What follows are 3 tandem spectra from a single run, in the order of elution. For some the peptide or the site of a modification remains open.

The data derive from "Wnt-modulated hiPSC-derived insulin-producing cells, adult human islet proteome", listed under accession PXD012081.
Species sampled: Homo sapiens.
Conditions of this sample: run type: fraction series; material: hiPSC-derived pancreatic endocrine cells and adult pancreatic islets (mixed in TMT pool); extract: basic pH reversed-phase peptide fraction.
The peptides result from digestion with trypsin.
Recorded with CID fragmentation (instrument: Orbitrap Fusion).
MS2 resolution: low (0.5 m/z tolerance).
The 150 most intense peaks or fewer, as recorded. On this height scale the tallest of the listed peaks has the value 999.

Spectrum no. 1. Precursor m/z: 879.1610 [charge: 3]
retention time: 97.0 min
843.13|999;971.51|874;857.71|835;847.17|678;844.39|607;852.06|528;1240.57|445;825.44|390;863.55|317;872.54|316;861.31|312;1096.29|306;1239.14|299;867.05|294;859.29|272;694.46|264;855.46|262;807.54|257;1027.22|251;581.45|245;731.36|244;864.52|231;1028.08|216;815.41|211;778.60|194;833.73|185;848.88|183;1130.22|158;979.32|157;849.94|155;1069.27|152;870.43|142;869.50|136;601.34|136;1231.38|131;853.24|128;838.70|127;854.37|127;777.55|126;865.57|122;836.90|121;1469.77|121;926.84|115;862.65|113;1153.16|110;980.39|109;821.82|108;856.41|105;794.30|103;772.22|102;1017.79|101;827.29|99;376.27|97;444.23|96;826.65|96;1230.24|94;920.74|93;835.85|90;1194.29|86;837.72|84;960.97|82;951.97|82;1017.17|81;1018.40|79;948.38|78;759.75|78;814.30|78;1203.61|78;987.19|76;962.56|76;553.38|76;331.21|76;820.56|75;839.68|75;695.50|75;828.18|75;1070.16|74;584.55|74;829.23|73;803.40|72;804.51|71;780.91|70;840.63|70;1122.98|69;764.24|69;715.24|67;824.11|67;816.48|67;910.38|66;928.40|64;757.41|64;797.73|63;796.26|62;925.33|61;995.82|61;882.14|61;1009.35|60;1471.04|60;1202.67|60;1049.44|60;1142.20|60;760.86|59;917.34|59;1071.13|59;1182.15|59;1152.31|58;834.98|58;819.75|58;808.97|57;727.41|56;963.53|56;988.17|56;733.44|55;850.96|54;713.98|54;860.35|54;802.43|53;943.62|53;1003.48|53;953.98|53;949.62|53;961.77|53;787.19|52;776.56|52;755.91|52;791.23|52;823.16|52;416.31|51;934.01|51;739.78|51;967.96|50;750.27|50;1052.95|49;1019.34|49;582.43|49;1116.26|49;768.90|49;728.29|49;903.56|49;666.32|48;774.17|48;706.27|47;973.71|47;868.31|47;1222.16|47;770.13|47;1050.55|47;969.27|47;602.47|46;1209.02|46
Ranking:
1. (tmt)-TIHLPEQLK(tmt)EDGTLPTNNR via the M+1 peak (confidence 0.99)
PTMs: a TMT 6/10/11-plex tag on the N-terminus and a TMT 6/10/11-plex tag on K9
Formula: C109[13C]8H194N30[15N]2O36
Calculated monoisotopic mass: 2633.4543 Da
Intensity explained: 24%
Measured neutral mass: 2634.461 Da (M+1 peak)
Matched peaks:
- y5, 601.34
- y7, 815.41
- y8, 872.54
- y12^2+, 794.30
- y13^2+, 857.71
- y15^2+, 971.51
- y17^2+, 1096.29
- y17^3+, 731.36
- b1, 331.21
- b2, 444.23
- b4, 694.46
- b6, 920.74
- b13^2+, 960.97
- b14^2+, 1017.79
- y8-NH3, 855.46
- a2, 416.31
- a3, 553.38
- b3 or b8^2+, 581.45
- y5 13C, 602.47
- b4 13C, 695.50
- y7 13C, 816.48
- y8-NH3 13C, 856.41

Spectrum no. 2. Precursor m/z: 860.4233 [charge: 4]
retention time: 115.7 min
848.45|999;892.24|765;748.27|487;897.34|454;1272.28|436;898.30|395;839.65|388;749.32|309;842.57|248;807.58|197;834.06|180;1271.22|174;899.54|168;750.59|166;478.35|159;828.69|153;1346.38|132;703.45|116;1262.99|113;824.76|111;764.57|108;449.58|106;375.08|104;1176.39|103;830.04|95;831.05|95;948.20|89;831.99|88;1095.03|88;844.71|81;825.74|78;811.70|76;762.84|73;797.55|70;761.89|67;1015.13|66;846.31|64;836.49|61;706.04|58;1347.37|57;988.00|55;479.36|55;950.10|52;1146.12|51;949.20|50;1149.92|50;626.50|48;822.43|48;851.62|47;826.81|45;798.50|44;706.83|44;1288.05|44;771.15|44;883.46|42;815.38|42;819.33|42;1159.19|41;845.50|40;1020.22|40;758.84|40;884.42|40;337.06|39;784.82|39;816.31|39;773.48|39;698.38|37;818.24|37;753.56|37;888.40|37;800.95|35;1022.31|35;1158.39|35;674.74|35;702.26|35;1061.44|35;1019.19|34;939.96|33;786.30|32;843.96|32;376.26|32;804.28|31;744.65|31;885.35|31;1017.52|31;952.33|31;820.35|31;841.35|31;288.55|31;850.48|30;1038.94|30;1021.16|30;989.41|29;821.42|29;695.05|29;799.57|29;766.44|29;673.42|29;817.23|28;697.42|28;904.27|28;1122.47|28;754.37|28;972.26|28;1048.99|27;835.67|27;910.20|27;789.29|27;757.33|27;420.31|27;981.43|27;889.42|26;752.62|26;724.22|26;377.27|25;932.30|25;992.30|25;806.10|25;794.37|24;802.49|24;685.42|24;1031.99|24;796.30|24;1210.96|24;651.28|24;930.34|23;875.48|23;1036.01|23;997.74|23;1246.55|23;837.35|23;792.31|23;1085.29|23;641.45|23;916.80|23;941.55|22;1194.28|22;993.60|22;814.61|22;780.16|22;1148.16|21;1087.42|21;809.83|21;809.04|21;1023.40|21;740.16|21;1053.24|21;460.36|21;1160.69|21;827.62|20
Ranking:
1. (tmt)-FTPPPQPQQC(cam)MEFDK(tmt)EATVPC(cam)SATGR via the M+1 peak (confidence 0.30)
2. (tmt)-FTPPPQ(deam)PQQC(cam)MEFDK(tmt)EATVPC(cam)SATGR (confidence 0.15)
3. another sequence or form (confidence 0.55)
Measured neutral mass: 3437.664 Da (M+1 peak)
Matched peaks for the first candidate:
- y6, 651.28
- y7, 748.27
- y9, 948.20
- y20^2+, 1271.22
- b2, 478.35
- b6, 897.34
- b8, 1122.47
- b2 13C, 479.36
- y7 13C, 749.32
- y9 13C, 949.20

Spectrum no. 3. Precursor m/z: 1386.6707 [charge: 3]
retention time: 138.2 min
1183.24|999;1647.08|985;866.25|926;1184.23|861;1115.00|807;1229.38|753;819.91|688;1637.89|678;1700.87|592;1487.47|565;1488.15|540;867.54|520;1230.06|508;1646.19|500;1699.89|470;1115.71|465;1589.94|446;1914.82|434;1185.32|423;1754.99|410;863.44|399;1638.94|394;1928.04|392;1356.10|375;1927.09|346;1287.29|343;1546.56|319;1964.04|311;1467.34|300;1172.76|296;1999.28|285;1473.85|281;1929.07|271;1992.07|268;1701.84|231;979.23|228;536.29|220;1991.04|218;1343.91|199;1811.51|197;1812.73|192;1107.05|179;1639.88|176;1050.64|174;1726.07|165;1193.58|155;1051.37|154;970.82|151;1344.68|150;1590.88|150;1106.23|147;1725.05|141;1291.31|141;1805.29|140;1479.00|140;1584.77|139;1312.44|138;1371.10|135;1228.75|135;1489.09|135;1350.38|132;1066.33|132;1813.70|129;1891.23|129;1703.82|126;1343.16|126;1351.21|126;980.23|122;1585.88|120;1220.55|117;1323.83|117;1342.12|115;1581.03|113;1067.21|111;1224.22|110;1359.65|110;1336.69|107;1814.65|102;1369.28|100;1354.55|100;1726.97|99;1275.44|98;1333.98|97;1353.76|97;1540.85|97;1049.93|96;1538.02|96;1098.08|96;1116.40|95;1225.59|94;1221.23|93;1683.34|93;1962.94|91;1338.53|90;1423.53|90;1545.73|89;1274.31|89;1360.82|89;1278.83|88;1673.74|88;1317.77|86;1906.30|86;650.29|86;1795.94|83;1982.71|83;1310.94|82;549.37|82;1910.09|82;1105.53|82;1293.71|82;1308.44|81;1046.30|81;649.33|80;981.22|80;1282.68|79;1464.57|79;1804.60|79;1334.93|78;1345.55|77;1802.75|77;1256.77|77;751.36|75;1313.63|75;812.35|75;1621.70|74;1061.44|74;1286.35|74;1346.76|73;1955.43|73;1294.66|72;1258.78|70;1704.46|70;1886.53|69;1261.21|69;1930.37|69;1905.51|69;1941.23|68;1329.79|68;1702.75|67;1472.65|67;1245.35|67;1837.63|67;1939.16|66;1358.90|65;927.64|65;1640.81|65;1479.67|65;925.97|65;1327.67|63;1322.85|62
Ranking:
1. (tmt)-VGYTTDISGTSC(cam)IDLDEC(cam)SQSPK(tmt)PC(cam)N(deam)YIC(cam)K(tmt) via the M+1 peak (confidence 0.80)
2. (tmt)-VGYTTDISGTSC(cam)IDLDEC(cam)SQ(deam)SPK(tmt)PC(cam)NYIC(cam)K(tmt) via the M+1 peak (confidence 0.10)
Measured neutral mass: 4156.990 Da (M+1 peak)
Matched peaks for the first candidate:
- y2, 536.29
- y3, 649.33
- y4, 812.35
- y10, 1726.07
- y10^2+, 863.44
- y12, 1941.23
- y14^2+, 1115.71
- y16^2+, 1229.38
- y17^2+, 1287.29
- y18^2+, 1343.91
- y20^2+, 1467.34
- y22^2+, 1546.56
- y23^2+, 1589.94
- y24^2+, 1646.19
- y24^3+, 1098.08
- y25^2+, 1703.82
- y27^2+, 1805.29
- y28^2+, 1886.53
- y29^2+, 1914.82
- b3, 549.37
- b4, 650.29
- b5, 751.36
- b13, 1584.77
- b14, 1699.89
- b23^2+, 1487.47
- b28^2+, 1811.51
- b11-H2O, 1293.71
- b11-H2O 13C, 1294.66
- b13 13C, 1585.88
- b14 13C, 1700.87
- y10 13C, 1726.97